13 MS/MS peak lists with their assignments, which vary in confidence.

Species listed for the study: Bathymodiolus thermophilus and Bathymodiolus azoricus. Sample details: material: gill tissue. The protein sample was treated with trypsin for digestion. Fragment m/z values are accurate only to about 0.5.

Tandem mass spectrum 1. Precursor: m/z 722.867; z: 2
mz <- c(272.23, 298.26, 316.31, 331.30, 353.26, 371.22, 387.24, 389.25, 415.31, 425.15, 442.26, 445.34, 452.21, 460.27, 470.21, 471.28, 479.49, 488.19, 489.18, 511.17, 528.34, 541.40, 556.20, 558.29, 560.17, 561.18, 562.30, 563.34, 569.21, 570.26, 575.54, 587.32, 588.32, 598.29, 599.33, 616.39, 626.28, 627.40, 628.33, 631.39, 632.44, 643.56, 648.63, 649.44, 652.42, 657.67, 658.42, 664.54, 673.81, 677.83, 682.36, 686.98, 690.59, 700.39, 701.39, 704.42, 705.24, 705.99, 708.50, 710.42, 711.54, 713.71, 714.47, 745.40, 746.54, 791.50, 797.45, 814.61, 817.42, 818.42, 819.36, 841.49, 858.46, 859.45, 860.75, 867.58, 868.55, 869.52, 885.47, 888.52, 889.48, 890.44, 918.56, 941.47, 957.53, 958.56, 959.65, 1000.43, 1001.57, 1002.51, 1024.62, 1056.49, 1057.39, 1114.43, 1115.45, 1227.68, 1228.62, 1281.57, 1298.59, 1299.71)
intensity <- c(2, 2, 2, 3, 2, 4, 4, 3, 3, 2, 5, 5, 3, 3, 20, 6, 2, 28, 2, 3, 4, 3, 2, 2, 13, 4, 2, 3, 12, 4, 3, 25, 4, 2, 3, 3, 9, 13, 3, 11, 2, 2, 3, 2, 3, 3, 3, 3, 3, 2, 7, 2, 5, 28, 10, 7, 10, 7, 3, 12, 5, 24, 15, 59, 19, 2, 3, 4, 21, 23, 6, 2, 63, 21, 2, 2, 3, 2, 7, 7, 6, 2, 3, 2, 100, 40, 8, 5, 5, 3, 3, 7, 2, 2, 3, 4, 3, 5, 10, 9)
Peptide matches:
* GDDTVVINADNLAK | 99%
Molecular formula: C60H101N17O24
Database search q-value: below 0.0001
Order taken from the database: G1-T4
Ion assignments:
- 331.30: y3
- 389.25: b4
- 445.34: y4
- 460.27: a5
- 470.21: b5-H2O
- 471.28: b5-H2O M+1
- 488.19: b5
- 489.18: b5 M+1
- 560.17: y5
- 561.18: y5 M+1
- 569.21: b6-H2O
- 570.26: b6-H2O M+1
- 587.32: b6
- 588.32: b6 M+1
- 631.39: y6
- 632.44: y6 M+1
- 682.36: b7-H2O
- 700.39: b7
- 701.39: b7 M+1
- 713.71: precursor-H2O++
- 745.40: y7
- 746.54: y7 M+1
- 797.45: b8-NH3
- 841.49: y8-NH3
- 858.46: y8
- 859.45: y8 M+1
- 885.47: b9
- 957.53: y9
- 958.56: y9 M+1
- 1000.43: b10
- 1114.43: b11
- 1227.68: b12
- 1228.62: b12 M+1
- 1281.57: b13-NH3
- 1298.59: b13
- 1299.71: b13 M+1

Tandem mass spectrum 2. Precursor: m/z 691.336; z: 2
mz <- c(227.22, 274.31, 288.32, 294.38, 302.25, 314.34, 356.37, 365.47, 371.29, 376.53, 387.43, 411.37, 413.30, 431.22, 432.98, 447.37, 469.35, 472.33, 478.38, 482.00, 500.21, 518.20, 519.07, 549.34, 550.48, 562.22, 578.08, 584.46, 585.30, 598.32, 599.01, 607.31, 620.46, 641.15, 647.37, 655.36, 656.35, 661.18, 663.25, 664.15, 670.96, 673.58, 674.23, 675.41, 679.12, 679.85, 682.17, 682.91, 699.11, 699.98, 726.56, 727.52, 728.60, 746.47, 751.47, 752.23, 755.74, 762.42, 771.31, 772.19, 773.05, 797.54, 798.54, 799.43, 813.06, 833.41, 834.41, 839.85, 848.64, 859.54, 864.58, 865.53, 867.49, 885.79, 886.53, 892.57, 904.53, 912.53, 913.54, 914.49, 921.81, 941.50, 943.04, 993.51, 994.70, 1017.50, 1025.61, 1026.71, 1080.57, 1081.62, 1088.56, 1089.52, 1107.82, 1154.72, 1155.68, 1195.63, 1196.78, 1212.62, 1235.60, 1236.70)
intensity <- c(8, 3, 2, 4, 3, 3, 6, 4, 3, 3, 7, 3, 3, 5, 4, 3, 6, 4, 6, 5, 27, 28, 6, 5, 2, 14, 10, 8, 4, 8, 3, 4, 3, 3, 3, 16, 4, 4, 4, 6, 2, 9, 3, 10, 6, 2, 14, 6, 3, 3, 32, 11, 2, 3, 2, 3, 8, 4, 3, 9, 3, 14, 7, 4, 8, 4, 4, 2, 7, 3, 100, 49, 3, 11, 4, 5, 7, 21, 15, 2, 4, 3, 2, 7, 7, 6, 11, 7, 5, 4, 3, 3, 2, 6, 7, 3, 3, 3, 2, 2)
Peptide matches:
* ADDSEPFAALAFK | 99%
Molecular formula: C63H92N14O21
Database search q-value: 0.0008
Order taken from the database: A1-D2, P6-F7
Ion assignments:
- 294.38: y2
- 302.25: b3
- 371.29: b4-H2O
- 478.38: y4
- 500.21: b5-H2O
- 518.20: b5
- 519.07: b5 M+1
- 549.34: y5
- 550.48: y5 M+1
- 620.46: y6
- 682.17: precursor-H2O++
- 762.42: b7
- 833.41: b8
- 864.58: y8
- 865.53: y8 M+1
- 904.53: b9
- 993.51: y9
- 1017.50: b10
- 1080.57: y10
- 1088.56: b11
- 1195.63: y11
- 1235.60: b12

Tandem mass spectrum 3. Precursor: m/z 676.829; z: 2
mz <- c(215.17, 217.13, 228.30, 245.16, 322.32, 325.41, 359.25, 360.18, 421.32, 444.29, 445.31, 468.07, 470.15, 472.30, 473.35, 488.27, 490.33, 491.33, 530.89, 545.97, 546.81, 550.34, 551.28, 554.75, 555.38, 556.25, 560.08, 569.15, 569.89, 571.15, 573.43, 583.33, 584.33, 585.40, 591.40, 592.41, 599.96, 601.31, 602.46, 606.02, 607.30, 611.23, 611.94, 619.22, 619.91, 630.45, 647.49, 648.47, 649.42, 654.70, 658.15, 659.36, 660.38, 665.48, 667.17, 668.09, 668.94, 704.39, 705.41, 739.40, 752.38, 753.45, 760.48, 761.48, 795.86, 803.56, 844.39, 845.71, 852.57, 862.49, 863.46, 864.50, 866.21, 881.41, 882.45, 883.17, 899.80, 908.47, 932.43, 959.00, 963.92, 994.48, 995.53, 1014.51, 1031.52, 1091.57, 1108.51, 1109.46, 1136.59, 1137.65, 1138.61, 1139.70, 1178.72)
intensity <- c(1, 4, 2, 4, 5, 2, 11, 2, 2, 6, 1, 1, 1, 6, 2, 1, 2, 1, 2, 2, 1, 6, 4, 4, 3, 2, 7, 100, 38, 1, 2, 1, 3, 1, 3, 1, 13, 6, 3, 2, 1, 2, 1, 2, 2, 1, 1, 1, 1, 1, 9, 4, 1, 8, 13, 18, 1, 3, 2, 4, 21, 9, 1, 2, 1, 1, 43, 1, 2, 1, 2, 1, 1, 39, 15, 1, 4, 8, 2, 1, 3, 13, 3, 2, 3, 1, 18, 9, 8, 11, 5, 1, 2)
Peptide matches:
* MLNIESDEVFR | 99%
Molecular formula: C58H93N15O20S
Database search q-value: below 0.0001
Order taken from the database: M1-L2, F10-R11
Ion assignments:
- 217.13: a2
- 245.16: b2
- 322.32: y2
- 359.25: b3
- 360.18: b3 M+1
- 421.32: y3
- 444.29: a4
- 472.30: b4
- 473.35: b4 M+1
- 550.34: y4
- 554.75: y9++
- 584.33: b5-NH3
- 601.31: b5
- 602.46: b5 M+1
- 665.48: y5
- 668.09: precursor-H2O++
- 752.38: y6
- 753.45: y6 M+1
- 863.46: y7-H2O
- 864.50: y7-H2O M+1
- 881.41: y7
- 882.45: y7 M+1
- 994.48: y8
- 995.53: y8 M+1
- 1014.51: b9-NH3
- 1031.52: b9
- 1108.51: y9
- 1109.46: y9 M+1

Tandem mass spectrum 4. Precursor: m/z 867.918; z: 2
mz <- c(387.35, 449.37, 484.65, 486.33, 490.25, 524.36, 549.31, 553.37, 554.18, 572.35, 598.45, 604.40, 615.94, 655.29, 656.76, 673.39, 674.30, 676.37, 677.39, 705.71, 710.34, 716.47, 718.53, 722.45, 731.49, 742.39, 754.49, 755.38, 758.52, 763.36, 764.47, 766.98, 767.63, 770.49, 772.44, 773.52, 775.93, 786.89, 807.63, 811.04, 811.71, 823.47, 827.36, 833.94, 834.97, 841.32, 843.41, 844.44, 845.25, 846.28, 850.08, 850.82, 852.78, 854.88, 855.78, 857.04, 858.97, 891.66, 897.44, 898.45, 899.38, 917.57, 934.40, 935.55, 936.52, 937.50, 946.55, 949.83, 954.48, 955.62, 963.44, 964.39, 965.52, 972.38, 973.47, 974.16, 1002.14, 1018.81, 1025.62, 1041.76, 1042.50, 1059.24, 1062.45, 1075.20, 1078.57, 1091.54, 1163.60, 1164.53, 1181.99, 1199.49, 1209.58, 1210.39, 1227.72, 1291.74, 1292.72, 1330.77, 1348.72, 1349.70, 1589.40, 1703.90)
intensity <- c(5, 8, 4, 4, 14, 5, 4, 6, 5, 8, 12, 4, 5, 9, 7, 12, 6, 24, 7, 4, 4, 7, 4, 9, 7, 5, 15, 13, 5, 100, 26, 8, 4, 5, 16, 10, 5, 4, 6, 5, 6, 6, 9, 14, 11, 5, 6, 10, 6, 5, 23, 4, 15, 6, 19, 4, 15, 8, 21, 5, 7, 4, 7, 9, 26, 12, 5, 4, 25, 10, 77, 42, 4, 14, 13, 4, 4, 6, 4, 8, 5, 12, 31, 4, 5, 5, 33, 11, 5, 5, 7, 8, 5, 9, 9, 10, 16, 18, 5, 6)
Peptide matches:
* SDALGQTVTVSWGGNDK | 99%
Molecular formula: C73H115N21O28
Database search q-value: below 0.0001
Order taken from the database: S1-D2, T9-V10, G13-K17
Ion assignments:
- 387.35: b4
- 490.25: y5
- 572.35: b6
- 655.29: b7-H2O
- 673.39: b7
- 674.30: b7 M+1
- 676.37: y6
- 677.39: y6 M+1
- 722.45: y14-H2O++
- 731.49: y14++
- 763.36: y7
- 764.47: y7 M+1
- 766.98: y15++
- 772.44: b8
- 773.52: b8 M+1
- 844.44: y8-H2O
- 845.25: y8-H2O M+1
- 858.97: precursor-H2O++
- 954.48: b10-H2O
- 955.62: b10-H2O M+1
- 963.44: y9
- 964.39: y9 M+1
- 972.38: b10
- 1042.50: b11-NH3
- 1062.45: y10
- 1163.60: y11
- 1164.53: y11 M+1
- 1227.72: b12-H2O
- 1291.74: y12
- 1292.72: y12 M+1
- 1348.72: y13

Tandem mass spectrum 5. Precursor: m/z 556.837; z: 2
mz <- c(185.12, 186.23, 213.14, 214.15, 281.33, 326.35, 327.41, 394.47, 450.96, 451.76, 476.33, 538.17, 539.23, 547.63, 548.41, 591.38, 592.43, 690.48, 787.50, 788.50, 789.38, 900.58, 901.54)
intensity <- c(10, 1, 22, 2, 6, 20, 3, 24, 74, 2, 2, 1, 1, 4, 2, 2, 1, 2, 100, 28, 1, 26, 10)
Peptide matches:
* LVLPVDTSIR | 99%
Molecular formula: C50H89N13O15
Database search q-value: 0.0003
Order taken from the database: L1-V2, P4-V5, T7-R10
Ion assignments:
- 185.12: a2
- 213.14: b2
- 326.35: b3
- 394.47: y7++
- 450.96: y8++
- 476.33: y4
- 591.38: y5
- 787.50: y7
- 788.50: y7 M+1
- 900.58: y8
- 901.54: y8 M+1

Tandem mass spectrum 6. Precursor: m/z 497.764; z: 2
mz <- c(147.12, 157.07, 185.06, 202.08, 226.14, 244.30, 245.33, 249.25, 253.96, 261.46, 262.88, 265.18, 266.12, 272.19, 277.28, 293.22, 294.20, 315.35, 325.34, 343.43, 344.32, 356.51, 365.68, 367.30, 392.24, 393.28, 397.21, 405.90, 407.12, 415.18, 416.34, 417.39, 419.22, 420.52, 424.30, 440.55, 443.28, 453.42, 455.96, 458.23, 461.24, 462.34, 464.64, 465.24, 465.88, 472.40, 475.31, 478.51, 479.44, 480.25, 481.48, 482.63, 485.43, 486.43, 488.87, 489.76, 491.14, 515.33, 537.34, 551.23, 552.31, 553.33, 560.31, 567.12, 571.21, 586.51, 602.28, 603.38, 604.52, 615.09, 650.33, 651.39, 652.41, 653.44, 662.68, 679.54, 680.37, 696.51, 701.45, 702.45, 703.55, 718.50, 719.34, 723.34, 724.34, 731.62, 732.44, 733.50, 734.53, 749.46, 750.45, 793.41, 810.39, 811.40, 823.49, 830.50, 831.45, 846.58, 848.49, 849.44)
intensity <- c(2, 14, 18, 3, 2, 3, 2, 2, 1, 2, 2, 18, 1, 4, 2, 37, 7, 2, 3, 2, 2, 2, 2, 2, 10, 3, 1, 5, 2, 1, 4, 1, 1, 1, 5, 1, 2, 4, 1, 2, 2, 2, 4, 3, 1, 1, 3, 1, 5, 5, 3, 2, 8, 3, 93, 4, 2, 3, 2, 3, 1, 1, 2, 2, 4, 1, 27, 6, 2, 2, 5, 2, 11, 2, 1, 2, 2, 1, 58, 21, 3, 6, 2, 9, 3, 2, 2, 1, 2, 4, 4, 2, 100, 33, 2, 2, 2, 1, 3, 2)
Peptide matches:
* AISADIYNK | 99%
Molecular formula: C44H71N11O15
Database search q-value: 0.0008
Order taken from the database: A1-I2
Ion assignments:
- 157.07: a2
- 185.06: b2
- 272.19: b3
- 424.30: y3
- 488.87: precursor-H2O++
- 537.34: y4
- 571.21: b6
- 652.41: y5
- 653.44: y5 M+1
- 723.34: y6
- 724.34: y6 M+1
- 734.53: b7
- 810.39: y7
- 811.40: y7 M+1
- 830.50: b8-H2O
- 848.49: b8
- 849.44: b8 M+1

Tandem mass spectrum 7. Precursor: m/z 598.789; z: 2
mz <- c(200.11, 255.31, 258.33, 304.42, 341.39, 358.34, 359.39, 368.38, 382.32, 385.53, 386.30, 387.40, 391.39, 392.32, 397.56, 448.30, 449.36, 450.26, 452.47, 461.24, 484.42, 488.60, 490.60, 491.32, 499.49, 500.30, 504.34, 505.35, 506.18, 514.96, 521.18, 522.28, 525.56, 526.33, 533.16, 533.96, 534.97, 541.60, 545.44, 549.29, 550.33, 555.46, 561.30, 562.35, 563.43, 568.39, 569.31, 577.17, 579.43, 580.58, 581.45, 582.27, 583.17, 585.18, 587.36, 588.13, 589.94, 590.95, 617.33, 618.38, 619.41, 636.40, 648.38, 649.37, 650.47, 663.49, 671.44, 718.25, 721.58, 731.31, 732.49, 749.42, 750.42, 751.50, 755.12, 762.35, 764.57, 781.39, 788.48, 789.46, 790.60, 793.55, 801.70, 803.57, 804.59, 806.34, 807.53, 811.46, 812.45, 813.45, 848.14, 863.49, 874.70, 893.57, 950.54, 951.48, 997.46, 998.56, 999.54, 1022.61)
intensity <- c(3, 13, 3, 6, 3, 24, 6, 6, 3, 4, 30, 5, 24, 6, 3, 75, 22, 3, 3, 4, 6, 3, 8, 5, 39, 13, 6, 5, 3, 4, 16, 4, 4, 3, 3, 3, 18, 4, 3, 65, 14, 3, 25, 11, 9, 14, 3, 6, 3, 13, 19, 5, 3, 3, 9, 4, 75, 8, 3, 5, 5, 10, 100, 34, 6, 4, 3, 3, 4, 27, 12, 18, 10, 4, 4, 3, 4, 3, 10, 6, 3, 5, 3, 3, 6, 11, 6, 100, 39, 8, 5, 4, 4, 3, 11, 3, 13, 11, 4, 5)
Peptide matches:
* AGAWYSIGSER | 99%
Molecular formula: C53H77N15O17
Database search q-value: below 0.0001
Order taken from the database: A1-G2
Ion assignments:
- 200.11: b3
- 358.34: a4
- 386.30: b4
- 387.40: b4 M+1
- 391.39: y3
- 392.32: y3 M+1
- 448.30: y4
- 449.36: y4 M+1
- 499.49: y8++
- 534.97: y9++
- 549.29: b5
- 550.33: b5 M+1
- 561.30: y5
- 562.35: y5 M+1
- 589.94: precursor-H2O++
- 618.38: b6-H2O
- 636.40: b6
- 648.38: y6
- 649.37: y6 M+1
- 731.31: b7-H2O
- 732.49: b7-H2O M+1
- 749.42: b7
- 750.42: b7 M+1
- 788.48: b8-H2O
- 789.46: b8-H2O M+1
- 806.34: b8
- 807.53: b8 M+1
- 811.46: y7
- 812.45: y7 M+1
- 893.57: b9
- 997.46: y8
- 1022.61: b10

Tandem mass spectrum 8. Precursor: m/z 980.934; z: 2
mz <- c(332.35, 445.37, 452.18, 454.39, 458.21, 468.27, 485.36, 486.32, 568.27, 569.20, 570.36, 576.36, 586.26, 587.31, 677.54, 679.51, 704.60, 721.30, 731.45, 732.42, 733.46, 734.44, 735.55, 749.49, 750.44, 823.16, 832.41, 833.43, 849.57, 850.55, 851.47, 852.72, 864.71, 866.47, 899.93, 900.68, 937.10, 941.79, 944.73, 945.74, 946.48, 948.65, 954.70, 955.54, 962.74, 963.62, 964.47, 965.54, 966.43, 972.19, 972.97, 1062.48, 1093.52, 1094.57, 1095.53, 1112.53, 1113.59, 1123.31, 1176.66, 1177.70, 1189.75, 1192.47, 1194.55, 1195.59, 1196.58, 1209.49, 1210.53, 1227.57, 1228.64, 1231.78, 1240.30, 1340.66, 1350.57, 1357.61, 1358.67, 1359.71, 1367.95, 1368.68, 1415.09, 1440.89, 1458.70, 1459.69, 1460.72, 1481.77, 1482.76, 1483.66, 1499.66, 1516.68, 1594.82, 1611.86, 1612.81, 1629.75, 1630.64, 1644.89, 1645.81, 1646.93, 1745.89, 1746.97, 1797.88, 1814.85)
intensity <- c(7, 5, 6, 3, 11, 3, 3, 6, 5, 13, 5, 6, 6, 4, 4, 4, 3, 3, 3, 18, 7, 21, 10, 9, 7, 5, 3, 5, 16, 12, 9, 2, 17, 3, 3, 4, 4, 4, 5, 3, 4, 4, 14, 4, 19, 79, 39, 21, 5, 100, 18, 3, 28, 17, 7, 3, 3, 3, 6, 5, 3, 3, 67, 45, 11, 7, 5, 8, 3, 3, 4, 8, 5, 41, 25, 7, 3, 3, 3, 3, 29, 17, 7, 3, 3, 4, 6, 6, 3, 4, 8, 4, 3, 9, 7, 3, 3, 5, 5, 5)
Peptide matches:
* QSTWTYTEDDGTMLGQK | 99%
Molecular formula: C83H125N21O32S
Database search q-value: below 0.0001
Order taken from the database: Q1-S2, T12-M13, G15-K17
Ion assignments:
- 332.35: y3
- 445.37: y4
- 485.36: b4-H2O
- 486.32: b4-NH3
- 586.26: b5-H2O
- 677.54: y6
- 734.44: y7
- 735.55: y7 M+1
- 749.49: b6-H2O
- 832.41: y8-NH3
- 849.57: y8
- 864.71: y15-H2O++
- 946.48: y9-H2O
- 964.47: y9
- 965.54: y9 M+1
- 972.19: precursor-H2O++
- 1093.52: y10
- 1094.57: y10 M+1
- 1112.53: b9
- 1194.55: y11
- 1195.59: y11 M+1
- 1209.49: b10-H2O
- 1227.57: b10
- 1228.64: b10 M+1
- 1340.66: y12-NH3
- 1357.61: y12
- 1358.67: y12 M+1
- 1458.70: y13
- 1459.69: y13 M+1
- 1499.66: b13-NH3
- 1516.68: b13
- 1612.81: b14-NH3
- 1629.75: b14
- 1630.64: b14 M+1
- 1644.89: y14
- 1645.81: y14 M+1
- 1745.89: y15

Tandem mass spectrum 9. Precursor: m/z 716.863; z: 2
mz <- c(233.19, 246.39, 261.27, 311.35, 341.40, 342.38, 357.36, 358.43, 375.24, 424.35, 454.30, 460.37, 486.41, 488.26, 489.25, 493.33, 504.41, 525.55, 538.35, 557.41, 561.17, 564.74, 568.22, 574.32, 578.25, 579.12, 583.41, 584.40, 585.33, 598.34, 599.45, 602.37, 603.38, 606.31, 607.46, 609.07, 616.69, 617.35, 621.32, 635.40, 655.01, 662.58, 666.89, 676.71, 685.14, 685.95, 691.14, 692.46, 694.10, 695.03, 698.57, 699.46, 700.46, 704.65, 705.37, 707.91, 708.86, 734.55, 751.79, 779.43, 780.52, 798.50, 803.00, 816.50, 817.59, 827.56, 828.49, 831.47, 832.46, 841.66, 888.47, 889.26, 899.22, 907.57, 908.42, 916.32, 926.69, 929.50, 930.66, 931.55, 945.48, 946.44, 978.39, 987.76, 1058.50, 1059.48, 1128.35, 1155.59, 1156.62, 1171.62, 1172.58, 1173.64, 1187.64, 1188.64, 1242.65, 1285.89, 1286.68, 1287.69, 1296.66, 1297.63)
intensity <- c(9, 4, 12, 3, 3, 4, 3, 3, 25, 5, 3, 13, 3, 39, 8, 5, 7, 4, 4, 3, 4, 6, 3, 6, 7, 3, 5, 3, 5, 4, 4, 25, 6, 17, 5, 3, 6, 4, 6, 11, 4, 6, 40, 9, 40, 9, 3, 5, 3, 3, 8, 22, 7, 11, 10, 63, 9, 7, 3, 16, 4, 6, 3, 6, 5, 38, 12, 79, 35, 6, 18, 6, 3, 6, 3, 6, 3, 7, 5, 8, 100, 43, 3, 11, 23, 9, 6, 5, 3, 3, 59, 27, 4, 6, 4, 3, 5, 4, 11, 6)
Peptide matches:
* M(+15.99)ININPVMEEVK | 99%
Molecular formula: C61H105N15O20S2
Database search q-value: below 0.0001
Order taken from the database: M1-I2, N3-I4
Ion assignments:
- 233.19: a2
- 261.27: b2
- 375.24: b3 or y3
- 460.37: a4
- 488.26: b4
- 489.25: b4 M+1
- 504.41: y4
- 574.32: a5
- 585.33: b5-NH3
- 602.37: b5
- 603.38: b5 M+1
- 617.35: y5-H2O
- 635.40: y5
- 699.46: b6
- 700.46: b6 M+1
- 707.91: precursor-H2O++
- 798.50: b7
- 831.47: y7
- 832.46: y7 M+1
- 929.50: b8
- 930.66: b8 M+1
- 945.48: y8
- 946.44: y8 M+1
- 1058.50: b9 or y9
- 1155.59: y10-NH3
- 1156.62: y10-NH3 M+1
- 1172.58: y10
- 1173.64: y10 M+1
- 1187.64: b10
- 1286.68: b11
- 1287.69: b11 M+1

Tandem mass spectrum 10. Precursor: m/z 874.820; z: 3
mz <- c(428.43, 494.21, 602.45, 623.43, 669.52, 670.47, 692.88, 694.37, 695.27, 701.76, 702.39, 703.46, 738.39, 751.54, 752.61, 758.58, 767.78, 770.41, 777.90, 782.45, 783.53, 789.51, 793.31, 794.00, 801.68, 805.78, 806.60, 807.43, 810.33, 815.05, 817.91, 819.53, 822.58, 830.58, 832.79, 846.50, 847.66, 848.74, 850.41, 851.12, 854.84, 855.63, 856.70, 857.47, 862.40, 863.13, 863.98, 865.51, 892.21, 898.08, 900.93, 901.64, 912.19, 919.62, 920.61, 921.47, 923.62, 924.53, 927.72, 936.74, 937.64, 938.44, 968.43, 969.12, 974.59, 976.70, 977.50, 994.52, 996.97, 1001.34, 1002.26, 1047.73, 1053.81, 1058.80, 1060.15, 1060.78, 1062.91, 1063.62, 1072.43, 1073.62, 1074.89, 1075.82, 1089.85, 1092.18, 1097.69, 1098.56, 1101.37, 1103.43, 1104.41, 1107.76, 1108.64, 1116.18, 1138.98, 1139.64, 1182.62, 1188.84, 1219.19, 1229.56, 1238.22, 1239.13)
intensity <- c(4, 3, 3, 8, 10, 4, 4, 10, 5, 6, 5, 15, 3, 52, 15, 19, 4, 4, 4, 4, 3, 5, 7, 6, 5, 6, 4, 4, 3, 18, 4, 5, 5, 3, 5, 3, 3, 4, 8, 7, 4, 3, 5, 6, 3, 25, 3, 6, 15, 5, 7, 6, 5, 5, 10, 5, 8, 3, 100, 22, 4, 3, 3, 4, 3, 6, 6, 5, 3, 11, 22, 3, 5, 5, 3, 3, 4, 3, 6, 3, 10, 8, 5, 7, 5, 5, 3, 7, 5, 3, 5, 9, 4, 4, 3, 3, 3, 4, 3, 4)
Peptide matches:
* TTATNIQADEATNAIIATAPPAIILK | 90%
Molecular formula: C115H196N30O39
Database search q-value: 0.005
Order taken from the database: T1-T12, N13-I15, P20-K26
Ion assignments:
- 694.37: y14-H2O++
- 703.46: y14++
- 751.54: y7
- 752.61: y7 M+1
- 758.58: b15++
- 815.05: b16++
- 822.58: y8
- 892.21: b18-H2O++
- 923.62: y9
- 924.53: y9 M+1
- 927.72: b19-H2O++
- 936.74: b19++
- 1002.26: y20-H2O++
- 1107.76: y11

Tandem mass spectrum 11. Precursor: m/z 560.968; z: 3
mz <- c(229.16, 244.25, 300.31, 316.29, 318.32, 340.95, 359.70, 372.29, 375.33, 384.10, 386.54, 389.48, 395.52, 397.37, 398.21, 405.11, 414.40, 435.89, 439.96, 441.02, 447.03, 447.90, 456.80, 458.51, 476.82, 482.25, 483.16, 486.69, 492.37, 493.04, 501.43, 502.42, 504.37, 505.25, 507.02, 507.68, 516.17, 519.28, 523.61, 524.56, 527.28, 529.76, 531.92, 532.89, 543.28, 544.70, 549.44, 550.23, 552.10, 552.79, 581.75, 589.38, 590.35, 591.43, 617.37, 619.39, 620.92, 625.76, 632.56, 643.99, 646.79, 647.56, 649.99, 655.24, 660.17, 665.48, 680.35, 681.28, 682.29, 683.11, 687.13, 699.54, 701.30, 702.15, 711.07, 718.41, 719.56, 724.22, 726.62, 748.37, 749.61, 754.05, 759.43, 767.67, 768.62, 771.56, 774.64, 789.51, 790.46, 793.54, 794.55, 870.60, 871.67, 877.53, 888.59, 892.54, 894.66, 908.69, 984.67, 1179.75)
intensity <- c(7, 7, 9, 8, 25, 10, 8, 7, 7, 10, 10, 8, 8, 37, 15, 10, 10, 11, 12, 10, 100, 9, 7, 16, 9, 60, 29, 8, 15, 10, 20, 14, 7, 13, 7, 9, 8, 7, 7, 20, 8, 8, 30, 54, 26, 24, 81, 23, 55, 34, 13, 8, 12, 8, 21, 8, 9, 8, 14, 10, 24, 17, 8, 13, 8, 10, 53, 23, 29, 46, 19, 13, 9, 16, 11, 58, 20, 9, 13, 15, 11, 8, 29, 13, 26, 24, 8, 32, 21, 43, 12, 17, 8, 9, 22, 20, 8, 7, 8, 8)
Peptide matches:
* HNDTVIIVATDLAGNK | 99%
Molecular formula: C72H121N21O25
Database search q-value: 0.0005
Order taken from the database: H1-I6, L12-A13, N15-K16
Ion assignments:
- 244.25: y2-NH3
- 318.32: y3
- 340.95: b6++
- 372.29: y4-NH3
- 395.52: y8++
- 397.37: b7++
- 447.03: b8++
- 482.25: b9++
- 501.43: y10++
- 502.42: y5
- 532.89: b10++
- 590.35: b11++
- 617.37: y6
- 680.35: b6
- 681.28: b6 M+1
- 702.15: b14-H2O++
- 711.07: b14++
- 718.41: y7
- 719.56: y7 M+1
- 789.51: y8
- 790.46: y8 M+1
- 793.54: b7
- 794.55: b7 M+1
- 888.59: y9
- 892.54: b8
- 984.67: y10-NH3
- 1179.75: b11

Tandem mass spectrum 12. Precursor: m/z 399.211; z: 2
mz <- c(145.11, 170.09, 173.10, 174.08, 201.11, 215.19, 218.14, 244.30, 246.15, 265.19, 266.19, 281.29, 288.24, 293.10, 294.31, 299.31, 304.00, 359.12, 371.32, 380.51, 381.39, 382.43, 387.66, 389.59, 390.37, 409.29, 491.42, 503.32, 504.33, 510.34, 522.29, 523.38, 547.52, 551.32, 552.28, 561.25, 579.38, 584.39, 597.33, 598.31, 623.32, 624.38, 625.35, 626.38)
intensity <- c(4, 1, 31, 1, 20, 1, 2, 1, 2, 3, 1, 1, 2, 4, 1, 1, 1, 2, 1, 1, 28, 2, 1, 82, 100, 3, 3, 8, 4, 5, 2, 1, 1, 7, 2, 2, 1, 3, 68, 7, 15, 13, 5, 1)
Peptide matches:
* SLSTSFR | 80%
Ion assignments:
- 173.10: a2
- 201.11: b2
- 288.24: b3
- 390.37: precursor-H2O++
- 409.29: y3
- 510.34: y4
- 597.33: y5
- 598.31: y5 M+1
- 623.32: b6

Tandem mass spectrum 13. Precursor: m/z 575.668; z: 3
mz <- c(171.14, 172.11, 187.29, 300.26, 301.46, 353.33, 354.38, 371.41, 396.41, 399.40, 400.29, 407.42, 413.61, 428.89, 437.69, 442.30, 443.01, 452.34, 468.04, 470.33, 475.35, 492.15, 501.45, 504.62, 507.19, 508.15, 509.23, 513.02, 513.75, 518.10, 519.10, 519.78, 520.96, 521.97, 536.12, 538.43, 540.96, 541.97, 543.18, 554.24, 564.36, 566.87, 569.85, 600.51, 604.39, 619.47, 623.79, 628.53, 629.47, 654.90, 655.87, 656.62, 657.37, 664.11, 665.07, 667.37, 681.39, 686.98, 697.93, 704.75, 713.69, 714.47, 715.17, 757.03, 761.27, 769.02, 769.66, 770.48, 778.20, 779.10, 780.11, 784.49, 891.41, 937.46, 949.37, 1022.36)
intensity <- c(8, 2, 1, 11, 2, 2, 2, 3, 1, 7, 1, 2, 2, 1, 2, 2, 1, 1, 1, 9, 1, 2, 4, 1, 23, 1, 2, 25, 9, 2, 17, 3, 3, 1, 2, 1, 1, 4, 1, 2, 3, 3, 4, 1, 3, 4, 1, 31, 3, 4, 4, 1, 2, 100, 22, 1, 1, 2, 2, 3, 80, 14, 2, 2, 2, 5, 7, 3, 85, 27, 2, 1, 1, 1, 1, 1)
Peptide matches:
* GLEVANTGAAIKVPVGTK | 90%
Molecular formula: C76H133N21O24
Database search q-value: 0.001
Order taken from the database: G1-L2, N6-T7, G8-V13, P14-K18
Ion assignments:
- 171.14: b2
- 300.26: b3
- 399.40: b4
- 400.29: b4 M+1
- 470.33: b5
- 501.45: y5
- 519.10: y16+++
- 520.96: y11++
- 569.85: precursor-H2O+++
- 619.47: y13-H2O++
- 628.53: y13++
- 664.11: y14++
- 713.69: y15++
- 769.02: y16-H2O++
- 778.20: y16++